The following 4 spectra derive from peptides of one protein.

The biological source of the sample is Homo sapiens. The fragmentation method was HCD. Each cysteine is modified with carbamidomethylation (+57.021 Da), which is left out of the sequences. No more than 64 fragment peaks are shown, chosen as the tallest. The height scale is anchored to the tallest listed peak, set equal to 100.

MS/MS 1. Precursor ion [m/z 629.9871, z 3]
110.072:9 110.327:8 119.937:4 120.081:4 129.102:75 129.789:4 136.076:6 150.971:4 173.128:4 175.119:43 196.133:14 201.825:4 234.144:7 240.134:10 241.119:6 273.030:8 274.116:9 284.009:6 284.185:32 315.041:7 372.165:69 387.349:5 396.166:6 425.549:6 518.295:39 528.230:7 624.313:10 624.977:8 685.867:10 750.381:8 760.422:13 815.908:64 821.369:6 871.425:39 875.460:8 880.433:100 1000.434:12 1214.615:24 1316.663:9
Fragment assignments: 175.119: y1, 518.295: y4, 760.422: y6, 875.460: y7, 1214.615: y10, 685.867: y11^2, 750.381: y12^2, 815.908: y13^2, 880.433: y14^2, 871.425: y14-H2O^2, 240.134: b2-H2O, 241.119: b2-NH3, 372.165: b3-NH3, 624.313: p-NH3^3
Proposed sequence: KEMERPELDELTLER (99%)

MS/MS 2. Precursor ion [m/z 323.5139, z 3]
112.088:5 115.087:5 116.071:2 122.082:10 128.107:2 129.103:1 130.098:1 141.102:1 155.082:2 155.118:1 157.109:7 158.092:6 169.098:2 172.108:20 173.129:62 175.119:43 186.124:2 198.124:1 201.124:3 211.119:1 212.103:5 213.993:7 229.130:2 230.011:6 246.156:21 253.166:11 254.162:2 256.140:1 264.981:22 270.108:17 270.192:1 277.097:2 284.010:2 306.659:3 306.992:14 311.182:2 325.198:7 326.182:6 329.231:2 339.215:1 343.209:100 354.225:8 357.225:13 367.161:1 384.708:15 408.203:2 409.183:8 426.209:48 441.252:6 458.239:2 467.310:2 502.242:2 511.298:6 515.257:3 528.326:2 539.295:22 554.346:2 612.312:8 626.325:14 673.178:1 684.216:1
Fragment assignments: 175.119: y1, 246.156: y2, 343.209: y3, 172.108: y3^2, 458.239: y4, 515.257: y5, 612.312: y6, 306.659: y6^2, 384.708: y7^2, 441.252: y8^2, 201.124: b2, 357.225: b3, 511.298: b5, 626.325: b6, 157.109: y1-H2O, 158.092: y1-NH3, 229.130: y2-NH3, 325.198: y3-H2O, 326.182: y3-NH3, 339.215: b3-H2O, 173.129: a2, 329.231: a3, 141.102: internal-PA-CO, 155.082: internal-PG, 169.098: internal-PA, 254.162: internal-RP, 270.108: internal-PGD, 270.192: internal-LR, 311.182: internal-RPG, 367.161: internal-PGDP, 426.209: internal-RPGD, 112.088: imm(R-NH3)
Proposed sequence: SLRPGDPAR (99%)

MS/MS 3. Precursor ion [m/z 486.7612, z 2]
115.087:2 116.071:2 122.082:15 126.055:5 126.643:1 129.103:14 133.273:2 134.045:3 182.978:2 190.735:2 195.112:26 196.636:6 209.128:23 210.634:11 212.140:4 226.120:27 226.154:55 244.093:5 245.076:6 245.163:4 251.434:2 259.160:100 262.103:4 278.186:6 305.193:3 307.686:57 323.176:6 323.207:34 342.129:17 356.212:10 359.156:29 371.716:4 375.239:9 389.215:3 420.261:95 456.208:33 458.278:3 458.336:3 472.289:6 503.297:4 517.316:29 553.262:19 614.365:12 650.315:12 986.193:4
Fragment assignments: 134.045: y1, 262.103: y2, 359.156: y3, 456.208: y4, 553.262: y5, 650.315: y6, 226.154: b2, 323.207: b3, 420.261: b4, 210.634: b4^2, 517.316: b5, 259.160: b5^2, 614.365: b6, 307.686: b6^2, 356.212: b7^2, 244.093: y2-H2O, 245.076: y2-NH3, 342.129: y3-NH3, 209.128: b2-NH3, 305.193: b3-H2O, 195.112: internal-PP, 226.120: internal-PQ, 389.215: internal-PPPP
Proposed sequence: KPPPPPPQD (99%)

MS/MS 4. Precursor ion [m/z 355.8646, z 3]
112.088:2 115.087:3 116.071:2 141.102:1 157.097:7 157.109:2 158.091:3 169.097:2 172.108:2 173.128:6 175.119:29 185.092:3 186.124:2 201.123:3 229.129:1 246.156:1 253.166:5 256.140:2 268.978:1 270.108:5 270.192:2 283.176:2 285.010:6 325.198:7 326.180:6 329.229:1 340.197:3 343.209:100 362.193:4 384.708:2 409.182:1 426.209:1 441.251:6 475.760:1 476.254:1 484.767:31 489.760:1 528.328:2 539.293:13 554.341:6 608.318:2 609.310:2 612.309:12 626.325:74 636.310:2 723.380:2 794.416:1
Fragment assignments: 175.119: y1, 246.156: y2, 343.209: y3, 172.108: y3^2, 612.309: y6, 384.708: y7^2, 441.251: y8^2, 484.767: y9^2, 185.092: b2, 723.380: b7, 362.193: b7^2, 157.109: y1-H2O, 158.091: y1-NH3, 229.129: y2-NH3, 325.198: y3-H2O, 326.180: y3-NH3, 475.760: y9-H2O^2, 476.254: y9-NH3^2, 157.097: a2, 141.102: internal-PA-CO, 169.097: internal-PA, 173.128: internal-SL-CO, 201.123: internal-SL, 270.108: internal-PGD, 270.192: internal-LR, 426.209: internal-RPGD, 112.088: imm(R-NH3)
Proposed sequence: PSLRPGDPAR (99%)

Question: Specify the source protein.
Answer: E3 ubiquitin-protein ligase Jade-2 (JADE2, Q9NQC1).

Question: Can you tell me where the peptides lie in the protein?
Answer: KEMERPELDELTLER (155-169), PSLRPGDPAR (583-592), SLRPGDPAR (584-592), KPPPPPPQD (605-613).

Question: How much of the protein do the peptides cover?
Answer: 4% of the protein: 34 of 790 residues.